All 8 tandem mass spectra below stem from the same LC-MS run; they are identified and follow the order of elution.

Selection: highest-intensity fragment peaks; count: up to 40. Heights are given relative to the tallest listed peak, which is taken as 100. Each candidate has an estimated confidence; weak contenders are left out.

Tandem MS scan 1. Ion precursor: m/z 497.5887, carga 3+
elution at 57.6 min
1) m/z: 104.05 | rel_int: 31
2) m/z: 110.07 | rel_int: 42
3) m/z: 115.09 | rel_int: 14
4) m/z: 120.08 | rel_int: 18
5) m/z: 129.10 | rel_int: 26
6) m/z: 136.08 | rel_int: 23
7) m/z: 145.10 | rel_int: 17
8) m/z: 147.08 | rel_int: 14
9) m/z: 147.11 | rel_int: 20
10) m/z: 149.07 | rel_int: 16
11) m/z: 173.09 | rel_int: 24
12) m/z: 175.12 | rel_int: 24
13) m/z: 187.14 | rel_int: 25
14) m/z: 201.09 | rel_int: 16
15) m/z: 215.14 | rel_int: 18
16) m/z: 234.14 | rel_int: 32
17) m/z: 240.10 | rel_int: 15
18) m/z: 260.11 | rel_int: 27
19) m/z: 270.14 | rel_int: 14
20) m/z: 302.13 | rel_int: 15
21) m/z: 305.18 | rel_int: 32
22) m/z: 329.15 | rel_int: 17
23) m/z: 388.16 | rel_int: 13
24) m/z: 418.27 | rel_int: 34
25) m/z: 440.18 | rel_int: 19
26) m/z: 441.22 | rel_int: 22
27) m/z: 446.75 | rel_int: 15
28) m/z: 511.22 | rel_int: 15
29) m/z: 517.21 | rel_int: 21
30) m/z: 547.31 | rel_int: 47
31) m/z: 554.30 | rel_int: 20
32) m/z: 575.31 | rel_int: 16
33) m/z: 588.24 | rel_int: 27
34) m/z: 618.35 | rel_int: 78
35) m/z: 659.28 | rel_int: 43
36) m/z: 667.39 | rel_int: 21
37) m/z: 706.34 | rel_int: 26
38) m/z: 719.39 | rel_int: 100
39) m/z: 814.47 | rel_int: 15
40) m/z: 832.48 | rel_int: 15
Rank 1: MQQEAALTAELASK (99%)
Interpreted peaks: 104.05 M immonium, 129.10 y(1)-H2O, 145.10 internal-TA-CO, 147.11 y(1), 173.09 internal-TA, 187.14 internal-LT-CO, 201.09 internal-EA, 215.14 internal-LT, 234.14 y(2), 260.11 b(2), 302.13 internal-TAE, 305.18 y(3), 329.15 internal-QEA, 388.16 b(3), 418.27 y(4), 517.21 b(4), 547.31 y(5), 588.24 b(5), 618.35 y(6), 659.28 b(6), 719.39 y(7), 814.47 y(8)-H2O, 832.48 y(8)

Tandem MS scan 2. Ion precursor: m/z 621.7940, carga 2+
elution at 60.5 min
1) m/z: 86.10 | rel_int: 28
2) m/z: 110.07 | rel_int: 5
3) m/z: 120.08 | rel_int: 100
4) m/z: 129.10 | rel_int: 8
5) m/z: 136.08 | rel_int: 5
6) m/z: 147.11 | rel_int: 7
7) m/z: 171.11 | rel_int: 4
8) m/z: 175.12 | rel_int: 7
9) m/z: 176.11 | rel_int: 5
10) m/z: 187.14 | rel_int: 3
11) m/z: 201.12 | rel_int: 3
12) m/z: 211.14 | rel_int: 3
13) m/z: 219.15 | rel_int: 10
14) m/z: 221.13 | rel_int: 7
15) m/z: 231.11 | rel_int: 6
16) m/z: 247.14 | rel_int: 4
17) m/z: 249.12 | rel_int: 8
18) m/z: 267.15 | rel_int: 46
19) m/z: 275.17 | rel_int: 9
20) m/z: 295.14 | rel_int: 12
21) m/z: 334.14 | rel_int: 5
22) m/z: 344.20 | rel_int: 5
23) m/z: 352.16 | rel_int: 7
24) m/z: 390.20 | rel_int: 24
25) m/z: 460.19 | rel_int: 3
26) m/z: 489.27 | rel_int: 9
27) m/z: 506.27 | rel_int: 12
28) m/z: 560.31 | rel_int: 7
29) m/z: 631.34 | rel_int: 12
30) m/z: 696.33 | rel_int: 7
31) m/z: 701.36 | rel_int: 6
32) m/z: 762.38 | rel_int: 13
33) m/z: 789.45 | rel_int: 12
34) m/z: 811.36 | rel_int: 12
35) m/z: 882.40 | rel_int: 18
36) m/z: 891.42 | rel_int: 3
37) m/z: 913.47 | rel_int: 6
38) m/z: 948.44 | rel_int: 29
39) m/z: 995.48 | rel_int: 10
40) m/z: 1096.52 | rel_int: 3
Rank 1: FFGEMAAVDGAK (99%)
Interpreted peaks: 120.08 F immonium, 129.10 y(1)-H2O, 147.11 y(1), 171.11 internal-AV, 201.12 y(2)-NH3, 267.15 a(2), 275.17 y(3), 295.14 b(2), 334.14 internal-FGE, 352.16 b(3), 390.20 y(4), 489.27 y(5), 560.31 y(6), 631.34 y(7), 762.38 y(8), 891.42 y(9), 948.44 y(10)

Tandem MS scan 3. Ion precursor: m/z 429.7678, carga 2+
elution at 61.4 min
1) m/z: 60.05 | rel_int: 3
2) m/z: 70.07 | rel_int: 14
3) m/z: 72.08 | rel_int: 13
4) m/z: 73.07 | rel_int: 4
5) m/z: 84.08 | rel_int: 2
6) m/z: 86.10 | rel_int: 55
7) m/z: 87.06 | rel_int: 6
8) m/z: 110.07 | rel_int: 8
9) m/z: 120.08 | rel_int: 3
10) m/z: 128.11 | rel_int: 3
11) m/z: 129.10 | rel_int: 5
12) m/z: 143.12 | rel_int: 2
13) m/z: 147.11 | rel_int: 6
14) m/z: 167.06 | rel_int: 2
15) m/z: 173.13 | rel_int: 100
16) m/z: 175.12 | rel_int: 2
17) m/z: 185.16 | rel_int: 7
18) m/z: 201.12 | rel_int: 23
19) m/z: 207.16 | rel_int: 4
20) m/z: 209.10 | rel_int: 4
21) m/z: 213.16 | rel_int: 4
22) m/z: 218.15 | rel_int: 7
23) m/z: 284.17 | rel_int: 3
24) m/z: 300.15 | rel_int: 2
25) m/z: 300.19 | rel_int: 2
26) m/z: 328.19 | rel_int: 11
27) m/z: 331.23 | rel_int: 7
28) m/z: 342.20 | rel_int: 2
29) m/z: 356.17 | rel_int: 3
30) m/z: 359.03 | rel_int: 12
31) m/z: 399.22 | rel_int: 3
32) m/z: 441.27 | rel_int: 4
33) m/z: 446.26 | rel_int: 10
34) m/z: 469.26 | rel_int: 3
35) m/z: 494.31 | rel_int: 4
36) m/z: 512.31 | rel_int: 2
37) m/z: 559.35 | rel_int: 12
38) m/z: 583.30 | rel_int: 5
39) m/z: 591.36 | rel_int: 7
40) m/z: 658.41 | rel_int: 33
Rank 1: SIVIDLAK (99%)
Interpreted peaks: 60.05 a(1), 72.08 V immonium, 84.08 K-NH3 immonium, 86.10 L/I immonium, 129.10 y(1)-H2O, 147.11 y(1), 173.13 a(2), 185.16 internal-IV-CO, 201.12 b(2), 213.16 internal-IV, 218.15 y(2), 300.15 internal-DLA, 300.19 b(3), 328.19 internal-VID, 331.23 y(3), 342.20 internal-IDL, 441.27 internal-IVID, 446.26 y(4), 559.35 y(5), 658.41 y(6)

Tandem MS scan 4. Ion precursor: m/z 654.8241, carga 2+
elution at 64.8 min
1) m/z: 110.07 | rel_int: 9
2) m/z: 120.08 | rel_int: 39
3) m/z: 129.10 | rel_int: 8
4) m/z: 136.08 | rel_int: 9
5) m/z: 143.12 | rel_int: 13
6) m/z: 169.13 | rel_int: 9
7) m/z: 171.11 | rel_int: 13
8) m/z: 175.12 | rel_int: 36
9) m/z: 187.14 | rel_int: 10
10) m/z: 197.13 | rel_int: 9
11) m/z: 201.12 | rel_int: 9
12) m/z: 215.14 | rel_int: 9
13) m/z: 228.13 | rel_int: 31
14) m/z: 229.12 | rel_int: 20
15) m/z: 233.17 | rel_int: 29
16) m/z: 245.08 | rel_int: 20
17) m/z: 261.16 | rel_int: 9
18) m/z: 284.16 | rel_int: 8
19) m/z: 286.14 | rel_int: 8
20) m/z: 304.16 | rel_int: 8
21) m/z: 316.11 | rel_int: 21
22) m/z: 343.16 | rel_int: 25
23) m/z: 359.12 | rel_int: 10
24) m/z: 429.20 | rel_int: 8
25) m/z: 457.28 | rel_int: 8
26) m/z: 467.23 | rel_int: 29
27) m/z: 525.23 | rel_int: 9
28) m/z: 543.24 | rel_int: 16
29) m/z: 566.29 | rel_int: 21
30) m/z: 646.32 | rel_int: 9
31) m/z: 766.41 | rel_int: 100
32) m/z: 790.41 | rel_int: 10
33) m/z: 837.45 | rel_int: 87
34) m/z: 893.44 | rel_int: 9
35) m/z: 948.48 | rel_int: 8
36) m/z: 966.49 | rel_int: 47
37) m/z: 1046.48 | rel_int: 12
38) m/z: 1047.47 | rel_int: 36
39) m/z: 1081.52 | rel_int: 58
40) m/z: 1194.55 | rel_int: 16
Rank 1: GGLDEAISVYER (99%)
Interpreted peaks: 136.08 Y immonium, 143.12 internal-GL-CO, 171.11 internal-GL, 175.12 y(1), 201.12 internal-IS, 228.13 b(3), 229.12 internal-LD, 245.08 internal-DE, 286.14 internal-GLD, 304.16 y(2), 316.11 internal-DEA, 343.16 b(4), 429.20 internal-LDEA, 467.23 y(3), 525.23 b(6)-H2O, 543.24 b(6), 566.29 y(4), 646.32 p-NH3++, 766.41 y(6), 837.45 y(7), 948.48 y(8)-H2O, 966.49 y(8), 1081.52 y(9)

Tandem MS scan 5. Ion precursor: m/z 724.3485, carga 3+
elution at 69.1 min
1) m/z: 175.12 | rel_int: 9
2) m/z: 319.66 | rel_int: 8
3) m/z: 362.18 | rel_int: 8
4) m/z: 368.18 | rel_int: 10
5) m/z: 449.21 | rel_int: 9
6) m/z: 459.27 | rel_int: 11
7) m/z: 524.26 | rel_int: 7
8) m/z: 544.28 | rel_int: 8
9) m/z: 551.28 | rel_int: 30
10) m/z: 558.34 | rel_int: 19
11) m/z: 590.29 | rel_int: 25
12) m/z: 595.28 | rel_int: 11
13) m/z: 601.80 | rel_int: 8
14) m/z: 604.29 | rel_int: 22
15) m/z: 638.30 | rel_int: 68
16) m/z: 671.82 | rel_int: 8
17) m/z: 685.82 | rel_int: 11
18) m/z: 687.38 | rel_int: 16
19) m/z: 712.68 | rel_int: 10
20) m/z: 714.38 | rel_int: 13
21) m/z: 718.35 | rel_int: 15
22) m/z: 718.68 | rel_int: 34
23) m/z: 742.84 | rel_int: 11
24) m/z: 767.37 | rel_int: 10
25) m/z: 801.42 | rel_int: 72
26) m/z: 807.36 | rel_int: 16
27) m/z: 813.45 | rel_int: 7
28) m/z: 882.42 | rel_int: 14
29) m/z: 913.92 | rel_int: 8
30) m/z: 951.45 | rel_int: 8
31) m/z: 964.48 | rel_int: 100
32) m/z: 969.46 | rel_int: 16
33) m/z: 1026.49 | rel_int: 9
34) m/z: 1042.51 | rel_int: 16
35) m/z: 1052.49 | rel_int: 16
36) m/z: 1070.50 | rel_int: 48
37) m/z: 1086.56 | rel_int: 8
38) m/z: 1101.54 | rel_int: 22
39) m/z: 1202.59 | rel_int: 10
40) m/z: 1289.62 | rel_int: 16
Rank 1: RGFYNPFSTHYNEVNLGR (99%)
Interpreted peaks: 175.12 y(1), 319.66 b(5)++, 368.18 b(6)++, 459.27 y(4), 524.26 b(4), 551.28 y(9)++, 558.34 y(5), 595.28 b(10)-H2O++, 601.80 y(10)++, 604.29 b(10)++, 638.30 b(5), 685.82 b(11)++, 687.38 y(6), 718.35 p-H2O+++, 718.68 p-NH3+++, 742.84 b(12)++, 767.37 y(13)++, 801.42 y(7), 807.36 b(13)++, 882.42 b(7), 913.92 b(15)++, 951.45 b(8)-H2O, 964.48 y(8), 969.46 b(8), 1042.51 a(9), 1052.49 b(9)-H2O, 1070.50 b(9), 1101.54 y(9), 1202.59 y(10), 1289.62 y(11)

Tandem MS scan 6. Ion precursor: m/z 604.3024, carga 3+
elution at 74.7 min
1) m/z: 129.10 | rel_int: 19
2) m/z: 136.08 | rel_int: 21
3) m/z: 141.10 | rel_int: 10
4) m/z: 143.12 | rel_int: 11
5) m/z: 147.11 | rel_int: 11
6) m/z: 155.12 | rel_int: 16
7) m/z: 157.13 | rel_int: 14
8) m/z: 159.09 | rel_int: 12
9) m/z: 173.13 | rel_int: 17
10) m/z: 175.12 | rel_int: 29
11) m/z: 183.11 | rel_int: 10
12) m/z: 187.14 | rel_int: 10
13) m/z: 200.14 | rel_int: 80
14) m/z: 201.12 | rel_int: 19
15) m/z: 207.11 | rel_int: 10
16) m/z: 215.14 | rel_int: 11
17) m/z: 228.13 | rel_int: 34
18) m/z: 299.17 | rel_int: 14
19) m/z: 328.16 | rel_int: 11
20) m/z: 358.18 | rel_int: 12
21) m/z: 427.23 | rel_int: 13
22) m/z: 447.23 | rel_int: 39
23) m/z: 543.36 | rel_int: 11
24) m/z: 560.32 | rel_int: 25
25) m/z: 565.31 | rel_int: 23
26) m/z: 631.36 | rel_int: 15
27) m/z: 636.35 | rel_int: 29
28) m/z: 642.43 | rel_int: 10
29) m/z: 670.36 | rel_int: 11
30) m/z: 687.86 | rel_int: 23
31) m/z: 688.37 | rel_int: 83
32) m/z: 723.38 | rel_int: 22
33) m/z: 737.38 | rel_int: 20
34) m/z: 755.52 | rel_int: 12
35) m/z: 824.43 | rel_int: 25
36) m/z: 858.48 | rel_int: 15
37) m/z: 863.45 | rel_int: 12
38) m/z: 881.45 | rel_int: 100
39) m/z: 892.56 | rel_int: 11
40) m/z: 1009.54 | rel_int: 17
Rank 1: NIASSAADSLGSTANYLR (90%)
Interpreted peaks: 136.08 Y immonium, 173.13 internal-SL-CO, 175.12 y(1), 183.11 internal-SL-H2O, 200.14 a(2), 201.12 internal-SL, 228.13 b(2), 299.17 b(3), 565.31 y(4), 636.35 y(5), 824.43 y(7), 881.45 y(8)
Likely co-fragmented peptide: AAGGAVIGGLGGAGIGALASGGR, 3+, precursor 604.00. Ions: 328.16 b(5), 427.23 b(6), 447.23 y(5), 560.32 y(6), 631.36 y(7), 688.37 y(8), 858.48 y(10), 1009.54 b(14)

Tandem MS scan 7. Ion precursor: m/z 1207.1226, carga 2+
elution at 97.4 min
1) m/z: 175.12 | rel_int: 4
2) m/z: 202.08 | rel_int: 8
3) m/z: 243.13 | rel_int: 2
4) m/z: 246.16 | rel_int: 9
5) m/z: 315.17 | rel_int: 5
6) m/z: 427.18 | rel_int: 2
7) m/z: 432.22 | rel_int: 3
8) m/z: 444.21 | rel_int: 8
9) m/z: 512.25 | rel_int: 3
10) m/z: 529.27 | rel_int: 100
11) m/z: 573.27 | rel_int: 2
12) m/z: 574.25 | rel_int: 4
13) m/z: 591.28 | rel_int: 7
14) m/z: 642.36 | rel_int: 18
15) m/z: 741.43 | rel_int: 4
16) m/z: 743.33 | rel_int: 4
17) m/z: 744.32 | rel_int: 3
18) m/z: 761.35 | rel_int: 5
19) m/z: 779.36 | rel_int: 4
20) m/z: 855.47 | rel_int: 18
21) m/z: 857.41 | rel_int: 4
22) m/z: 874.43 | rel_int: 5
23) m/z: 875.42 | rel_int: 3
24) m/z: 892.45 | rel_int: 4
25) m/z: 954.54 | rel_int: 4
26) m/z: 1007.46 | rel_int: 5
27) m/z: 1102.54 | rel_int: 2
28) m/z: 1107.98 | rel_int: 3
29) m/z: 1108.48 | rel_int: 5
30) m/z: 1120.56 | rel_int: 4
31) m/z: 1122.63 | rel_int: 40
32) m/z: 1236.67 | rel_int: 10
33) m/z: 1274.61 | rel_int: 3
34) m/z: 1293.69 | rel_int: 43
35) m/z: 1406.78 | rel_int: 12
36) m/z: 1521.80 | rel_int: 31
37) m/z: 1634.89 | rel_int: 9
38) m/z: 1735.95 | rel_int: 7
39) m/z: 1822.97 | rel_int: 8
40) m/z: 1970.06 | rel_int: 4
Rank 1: SNLEFSTIDIGNPAVNVIPGEAR (99%)
Interpreted peaks: 175.12 y(1), 202.08 b(2), 243.13 internal-LE, 246.16 y(2), 315.17 b(3), 427.18 b(4)-NH3, 432.22 y(4), 444.21 b(4), 529.27 y(5), 573.27 b(5)-H2O, 574.25 b(5)-NH3, 591.28 b(5), 642.36 y(6), 741.43 y(7), 761.35 b(7)-H2O, 779.36 b(7), 855.47 y(8), 874.43 b(8)-H2O, 875.42 b(8)-NH3, 892.45 b(8), 954.54 y(9), 1007.46 b(9), 1102.54 b(10)-H2O, 1120.56 b(10), 1122.63 y(11), 1236.67 y(12), 1293.69 y(13), 1406.78 y(14), 1521.80 y(15), 1634.89 y(16), 1735.95 y(17), 1822.97 y(18)

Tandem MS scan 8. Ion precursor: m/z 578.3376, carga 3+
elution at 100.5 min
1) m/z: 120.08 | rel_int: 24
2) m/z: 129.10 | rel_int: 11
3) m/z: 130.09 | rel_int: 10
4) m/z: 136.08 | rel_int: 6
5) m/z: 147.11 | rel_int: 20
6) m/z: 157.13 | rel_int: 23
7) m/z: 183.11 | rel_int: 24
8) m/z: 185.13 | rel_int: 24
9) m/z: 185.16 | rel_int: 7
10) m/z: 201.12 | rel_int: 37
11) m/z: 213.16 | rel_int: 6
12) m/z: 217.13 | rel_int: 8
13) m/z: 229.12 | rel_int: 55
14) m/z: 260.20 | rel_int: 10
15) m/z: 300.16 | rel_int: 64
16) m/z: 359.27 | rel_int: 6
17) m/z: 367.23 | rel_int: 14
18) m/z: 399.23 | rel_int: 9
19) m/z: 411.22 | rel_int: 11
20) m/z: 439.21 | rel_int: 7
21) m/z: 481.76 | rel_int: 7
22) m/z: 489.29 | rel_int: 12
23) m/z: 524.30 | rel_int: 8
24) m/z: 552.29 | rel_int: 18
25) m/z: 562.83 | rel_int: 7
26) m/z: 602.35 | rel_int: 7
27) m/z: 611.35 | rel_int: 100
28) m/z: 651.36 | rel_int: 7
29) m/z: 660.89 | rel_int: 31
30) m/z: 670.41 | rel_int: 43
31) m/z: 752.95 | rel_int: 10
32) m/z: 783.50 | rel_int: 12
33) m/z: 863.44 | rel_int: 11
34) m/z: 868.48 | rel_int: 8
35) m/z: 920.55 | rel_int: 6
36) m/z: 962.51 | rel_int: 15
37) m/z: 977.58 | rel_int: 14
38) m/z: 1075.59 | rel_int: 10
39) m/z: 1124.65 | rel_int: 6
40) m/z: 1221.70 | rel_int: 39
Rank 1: LDAIVPFGHLPVDVIK (99%)
Interpreted peaks: 120.08 F immonium, 129.10 y(1)-H2O, 130.09 y(1)-NH3, 147.11 y(1), 157.13 internal-AI-CO, 185.13 internal-AI, 185.16 internal-IV-CO, 201.12 a(2), 213.16 internal-IV, 229.12 b(2), 260.20 y(2), 300.16 b(3), 359.27 y(3), 399.23 internal-DAIV, 411.22 internal-PVDV, 439.21 internal-PFGH, 489.29 y(9)++, 552.29 internal-PFGHL, 562.83 y(10)++, 602.35 y(11)-H2O++, 611.35 y(11)++, 660.89 y(12)++, 670.41 y(6), 752.95 y(14)++, 783.50 y(7), 920.55 y(8), 977.58 y(9), 1124.65 y(10), 1221.70 y(11)

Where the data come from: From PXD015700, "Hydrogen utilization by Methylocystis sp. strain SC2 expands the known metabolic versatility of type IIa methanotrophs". Source species: Methylocystis hydrogenophila. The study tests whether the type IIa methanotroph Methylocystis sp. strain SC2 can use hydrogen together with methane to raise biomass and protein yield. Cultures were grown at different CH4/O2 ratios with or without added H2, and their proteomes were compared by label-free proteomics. Protein cleavage by trypsin. Instrument of acquisition: Q Exactive.